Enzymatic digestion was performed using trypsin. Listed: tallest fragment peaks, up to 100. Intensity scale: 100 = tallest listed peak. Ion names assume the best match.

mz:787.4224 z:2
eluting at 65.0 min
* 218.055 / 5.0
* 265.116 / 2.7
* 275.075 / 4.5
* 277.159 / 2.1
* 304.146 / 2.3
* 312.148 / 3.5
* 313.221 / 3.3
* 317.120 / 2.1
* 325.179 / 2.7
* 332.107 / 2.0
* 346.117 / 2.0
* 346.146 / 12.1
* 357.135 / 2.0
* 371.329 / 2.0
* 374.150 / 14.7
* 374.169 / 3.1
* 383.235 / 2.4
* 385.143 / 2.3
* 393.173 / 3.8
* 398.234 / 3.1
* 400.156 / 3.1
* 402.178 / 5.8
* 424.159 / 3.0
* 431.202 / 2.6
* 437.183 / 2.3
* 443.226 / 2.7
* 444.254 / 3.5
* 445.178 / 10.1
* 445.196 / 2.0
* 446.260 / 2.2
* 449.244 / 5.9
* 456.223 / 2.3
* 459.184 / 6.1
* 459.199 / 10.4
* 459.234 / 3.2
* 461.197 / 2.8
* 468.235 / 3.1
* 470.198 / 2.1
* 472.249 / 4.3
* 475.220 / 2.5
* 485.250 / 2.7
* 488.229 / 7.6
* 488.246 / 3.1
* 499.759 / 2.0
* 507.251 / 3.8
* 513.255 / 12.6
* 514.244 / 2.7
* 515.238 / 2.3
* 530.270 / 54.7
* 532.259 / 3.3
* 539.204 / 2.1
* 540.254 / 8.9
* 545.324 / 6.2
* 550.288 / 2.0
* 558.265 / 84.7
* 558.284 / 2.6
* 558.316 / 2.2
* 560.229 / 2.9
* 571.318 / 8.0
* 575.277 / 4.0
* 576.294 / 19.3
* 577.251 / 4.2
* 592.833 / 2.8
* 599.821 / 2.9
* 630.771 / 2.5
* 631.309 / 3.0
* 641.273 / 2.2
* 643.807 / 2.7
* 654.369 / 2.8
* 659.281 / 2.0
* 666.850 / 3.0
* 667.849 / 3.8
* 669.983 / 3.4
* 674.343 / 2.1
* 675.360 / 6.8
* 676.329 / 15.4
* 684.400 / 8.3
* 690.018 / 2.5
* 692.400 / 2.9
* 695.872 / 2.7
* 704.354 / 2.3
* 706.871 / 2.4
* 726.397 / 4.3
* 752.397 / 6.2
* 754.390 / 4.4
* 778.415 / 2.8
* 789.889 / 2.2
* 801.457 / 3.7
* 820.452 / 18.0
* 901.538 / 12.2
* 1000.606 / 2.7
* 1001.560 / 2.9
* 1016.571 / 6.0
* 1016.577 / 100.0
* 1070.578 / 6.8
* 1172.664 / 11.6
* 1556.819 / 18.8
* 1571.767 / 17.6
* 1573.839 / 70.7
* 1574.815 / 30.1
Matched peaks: int. GC[Carbamidomethyl]GV = 374.150 | b4 = 402.178 | a5 = 431.202 | y4 = 446.260 | b5 = 459.199 | a6 = 530.270 | b6-H2O = 540.254 | y5 = 545.324 | b6 = 558.265 | y11 2+ = 558.316 | int. PVGAFV = 571.318 | y13 2+ = 666.850 | y6-NH3 = 675.360 | y6 = 692.400 | a8 = 726.397 | b8 = 754.390 | precursor-H2O 2+ = 778.415 | y8 = 820.452 | y10 = 1016.577 | y12 = 1172.664 | precursor = 1573.839
Call: ALGC[Carbamidomethyl]GVPVGAFVLGEK
Estimated confidence: 99%
Monoisotopic mass: 1572.8334 Da
Mass error: -2.0 ppm
Intensity explained: 53%
Cleavages seen: 8 of 15
Measured neutral mass: 1572.830 Da
Residues whose order the peaks leave open: A1-G3, P7-V8, G9-A10, L13-K16